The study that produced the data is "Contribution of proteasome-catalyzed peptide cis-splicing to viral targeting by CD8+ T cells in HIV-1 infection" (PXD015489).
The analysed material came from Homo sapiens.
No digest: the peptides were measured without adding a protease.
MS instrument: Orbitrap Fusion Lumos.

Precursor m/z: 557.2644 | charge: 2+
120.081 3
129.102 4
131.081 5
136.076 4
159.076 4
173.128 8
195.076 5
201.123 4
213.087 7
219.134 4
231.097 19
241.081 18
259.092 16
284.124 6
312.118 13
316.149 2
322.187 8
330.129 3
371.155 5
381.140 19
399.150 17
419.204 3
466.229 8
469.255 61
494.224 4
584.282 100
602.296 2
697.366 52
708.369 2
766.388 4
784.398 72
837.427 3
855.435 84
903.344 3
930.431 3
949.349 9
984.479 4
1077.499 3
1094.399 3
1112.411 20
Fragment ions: 322.187 (y2 +RF), 469.255 (y3 +F), 584.282 (y4 +D), 697.366 (y5 +I), 784.398 (y6 +S), 855.435 (y7 +A), 984.479 (y8 +E), 259.092 (b2 +EE), 330.129 (b3 +A), 766.388 (y6-H2O), 837.427 (y7-H2O), 241.081 (b2-H2O), 312.118 (b3-H2O), 399.150 (b4-H2O), 930.431 (b8-H2O), 231.097 (a2), 131.081 (internal AS-CO), 159.076 (internal AS), 173.128 (internal SI-CO), 201.123 (internal SI), 316.149 (internal SID), 419.204 (internal DFR), 120.081 (imm(F))
Possible peptides:
1. EEASIDFRF (prob. 0.99)
Modifications: none
Elemental formula: C50H72N12O17
Calculated monoisotopic mass: 1112.5138 Da
Bond coverage: 7 of 8
Order taken from the database: R8-F9